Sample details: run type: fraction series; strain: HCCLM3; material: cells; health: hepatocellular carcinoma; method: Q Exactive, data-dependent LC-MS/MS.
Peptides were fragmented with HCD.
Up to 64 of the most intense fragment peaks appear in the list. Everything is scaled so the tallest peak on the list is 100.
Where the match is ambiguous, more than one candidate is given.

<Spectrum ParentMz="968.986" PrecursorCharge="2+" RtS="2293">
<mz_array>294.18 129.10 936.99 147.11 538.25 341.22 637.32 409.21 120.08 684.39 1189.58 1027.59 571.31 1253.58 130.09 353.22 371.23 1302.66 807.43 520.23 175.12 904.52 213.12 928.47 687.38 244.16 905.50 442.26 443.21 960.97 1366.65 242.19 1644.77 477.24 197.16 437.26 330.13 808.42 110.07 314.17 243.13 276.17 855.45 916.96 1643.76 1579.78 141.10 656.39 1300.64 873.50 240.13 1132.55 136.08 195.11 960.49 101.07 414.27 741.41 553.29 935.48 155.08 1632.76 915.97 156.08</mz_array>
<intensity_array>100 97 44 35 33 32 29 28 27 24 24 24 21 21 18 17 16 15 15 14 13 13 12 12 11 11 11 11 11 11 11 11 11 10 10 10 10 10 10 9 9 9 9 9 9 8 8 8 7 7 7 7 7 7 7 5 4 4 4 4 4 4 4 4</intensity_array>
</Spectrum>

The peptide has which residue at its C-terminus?
Lysine [K].

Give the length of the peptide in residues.
Peptide length = 17 residues.

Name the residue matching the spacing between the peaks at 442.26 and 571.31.
The gap equals 129.05 and corresponds to glutamate (E), which has a residue mass of 129.04.

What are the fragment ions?
147.11 (y1); 294.18 (y2); 409.21 (y3); 538.25 (y4); 637.32 (y5); 807.43 (y7); 935.48 (y8); 1253.58 (y11); 1366.65 (y12); 242.19 (b2); 371.23 (b3); 442.26 (b4); 571.31 (b5); 684.39 (b6); 741.41 (b7); 855.45 (b8); 1300.64 (b12); 129.10 (y1-H2O); 130.09 (y1-NH3); 276.17 (y2-H2O); 520.23 (y4-H2O); 1189.58 (y11-CH4SO); 353.22 (b3-H2O); 553.29 (b5-H2O); 414.27 (a4); 656.39 (a6); 936.99 (parent-CH4SO²⁺); 960.49 (parent-NH3²⁺); 243.13 (internal LE); 314.17 (internal LEA); 330.13 (internal EAE); 443.21 (internal LEAE); 101.07 (imm. Q); 120.08 (imm. F)

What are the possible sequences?
KLEAELGNM[+15.9949]QGLVEDFK
Reliability: 99%

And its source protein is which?
Keratin, type II cytoskeletal 8 (KRT8, P05787), residues 160 to 176.

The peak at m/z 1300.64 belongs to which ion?
The m/z 1300.64 peak is b12, meaning the first 12 residues (KLEAELGNMQGL), charge 1+.